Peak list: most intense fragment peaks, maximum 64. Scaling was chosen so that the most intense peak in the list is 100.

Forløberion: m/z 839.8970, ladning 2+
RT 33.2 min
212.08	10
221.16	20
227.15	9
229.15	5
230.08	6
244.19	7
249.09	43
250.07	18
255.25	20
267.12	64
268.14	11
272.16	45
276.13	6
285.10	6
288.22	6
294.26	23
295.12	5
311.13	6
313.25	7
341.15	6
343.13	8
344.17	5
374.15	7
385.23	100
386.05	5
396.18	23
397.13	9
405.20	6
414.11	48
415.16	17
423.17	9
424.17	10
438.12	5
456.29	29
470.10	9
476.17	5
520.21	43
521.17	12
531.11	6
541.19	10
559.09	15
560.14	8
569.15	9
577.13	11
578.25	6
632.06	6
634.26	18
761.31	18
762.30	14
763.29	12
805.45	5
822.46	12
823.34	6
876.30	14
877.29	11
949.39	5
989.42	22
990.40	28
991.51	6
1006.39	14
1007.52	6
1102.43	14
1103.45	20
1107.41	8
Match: EHFYIIDEQNNTR
P(correct): 0.99
Molecular formula: C73H107N21O25 | Monoisotopic mass: 1677.7747 Da | Precursor mass error: +2.8 ppm | Explained intensity: 31% | Protein: Sigma-w pathway protein YsdB (ysdB, P94520) | Position in protein: 39-51 | Species: Bacillus subtilis
Ion assignments: b2 = 267.12, b3 = 414.11, b2-H2O = 249.09, b3-H2O = 396.18, y8 = 989.42, y6 = 761.31, b3 M+1 = 415.16, b4-H2O = 559.09, y9 = 1102.43, y7 = 876.30, b4 = 577.13, b4 M+1 = 578.25, y2 = 276.13

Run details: organism=Bacillus subtilis subsp. subtilis NCIB 3610 = ATCC 6051 = DSM 10. Recorded for this sample: strain: NCIB 3610; material: pellicle biofilm cells; time: 32 h. The digesting enzyme was trypsin. How were the ions fragmented? By HCD. MS2 resolution: low (0.5 m/z tolerance).